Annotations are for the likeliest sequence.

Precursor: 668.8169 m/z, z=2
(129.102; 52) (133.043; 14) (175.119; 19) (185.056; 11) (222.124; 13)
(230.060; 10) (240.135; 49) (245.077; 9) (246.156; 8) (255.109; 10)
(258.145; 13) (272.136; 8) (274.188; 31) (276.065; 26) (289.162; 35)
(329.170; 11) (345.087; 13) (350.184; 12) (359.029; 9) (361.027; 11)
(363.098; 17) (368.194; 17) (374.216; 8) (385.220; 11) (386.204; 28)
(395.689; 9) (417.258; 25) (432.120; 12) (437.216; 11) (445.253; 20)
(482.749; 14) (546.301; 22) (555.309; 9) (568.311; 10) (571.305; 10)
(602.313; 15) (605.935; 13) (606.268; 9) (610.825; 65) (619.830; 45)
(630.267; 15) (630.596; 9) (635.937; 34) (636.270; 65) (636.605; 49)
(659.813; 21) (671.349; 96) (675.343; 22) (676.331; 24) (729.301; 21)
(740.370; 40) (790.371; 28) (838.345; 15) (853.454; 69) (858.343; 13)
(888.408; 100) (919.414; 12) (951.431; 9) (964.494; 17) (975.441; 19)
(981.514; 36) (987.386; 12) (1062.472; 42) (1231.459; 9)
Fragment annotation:
175.119  y1+
246.156  y2+
374.216  y3+
445.253  y4+
671.349  y6+
838.345  y7+
951.431  y8+
258.145  b2+
386.204  b3+
740.370  y7-H3PO4+
853.454  y8-H3PO4+
981.514  y9-H3PO4+
1062.472  y9-NH3+
555.309  y10-H3PO4++
240.135  b2-H2O+
368.194  b3-H2O+
568.311  b5-H3PO4+
619.830  p-H3PO4++
659.813  p-H2O++
Possible peptides:
* EKQLS[Phospho]PEAQAR, probability 99%
Modifications: phosphorylation on S5
Backbone bonds with an ion: 8 of 10

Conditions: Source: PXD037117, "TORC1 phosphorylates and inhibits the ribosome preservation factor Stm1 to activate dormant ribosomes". Species in the dataset: Saccharomyces cerevisiae and Homo sapiens. Sample details: extract: phosphopeptides (Fe(III)-IMAC enrichment). The instrument used was Orbitrap Fusion Lumos.